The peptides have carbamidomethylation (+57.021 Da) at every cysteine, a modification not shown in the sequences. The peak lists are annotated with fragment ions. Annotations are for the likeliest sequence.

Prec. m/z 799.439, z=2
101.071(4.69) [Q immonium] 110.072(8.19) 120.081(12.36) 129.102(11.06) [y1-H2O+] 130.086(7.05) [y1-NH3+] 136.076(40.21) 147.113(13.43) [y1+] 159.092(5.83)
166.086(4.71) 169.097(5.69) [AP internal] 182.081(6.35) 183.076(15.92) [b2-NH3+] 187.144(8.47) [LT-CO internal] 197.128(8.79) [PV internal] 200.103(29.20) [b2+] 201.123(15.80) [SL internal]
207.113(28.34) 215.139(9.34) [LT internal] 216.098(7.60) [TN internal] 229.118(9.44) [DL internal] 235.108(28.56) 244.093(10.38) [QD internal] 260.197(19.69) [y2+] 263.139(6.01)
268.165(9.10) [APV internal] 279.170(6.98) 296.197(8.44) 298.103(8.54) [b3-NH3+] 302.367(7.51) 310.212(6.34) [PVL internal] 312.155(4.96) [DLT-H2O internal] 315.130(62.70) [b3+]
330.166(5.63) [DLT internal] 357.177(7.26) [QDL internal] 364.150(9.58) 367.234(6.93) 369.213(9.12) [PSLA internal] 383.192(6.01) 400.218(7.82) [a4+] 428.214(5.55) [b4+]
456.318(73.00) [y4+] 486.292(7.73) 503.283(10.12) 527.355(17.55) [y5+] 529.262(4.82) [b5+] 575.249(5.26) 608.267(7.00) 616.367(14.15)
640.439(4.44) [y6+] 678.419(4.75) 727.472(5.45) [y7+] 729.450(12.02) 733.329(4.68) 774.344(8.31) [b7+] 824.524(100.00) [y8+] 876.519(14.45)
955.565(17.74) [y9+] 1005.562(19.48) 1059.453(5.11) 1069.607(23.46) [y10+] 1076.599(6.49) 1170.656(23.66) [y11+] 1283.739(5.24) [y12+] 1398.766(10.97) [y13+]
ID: AQDLTNMPSLAPVLK [0.99]
Modified residues: none
Elemental formula: C70H120N18O22S
Calculated monoisotopic mass: 1596.8545 Da
Share of listed intensity explained: 67%
Bond coverage: 12 of 14
Residues the ladder does not order: A1-Q2, P12-V13

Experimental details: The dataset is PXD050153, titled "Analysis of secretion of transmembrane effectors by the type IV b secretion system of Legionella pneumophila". Sample: Legionella pneumophila. Proteins were digested with trypsin. Instrument: Q Exactive (fragmentation by HCD).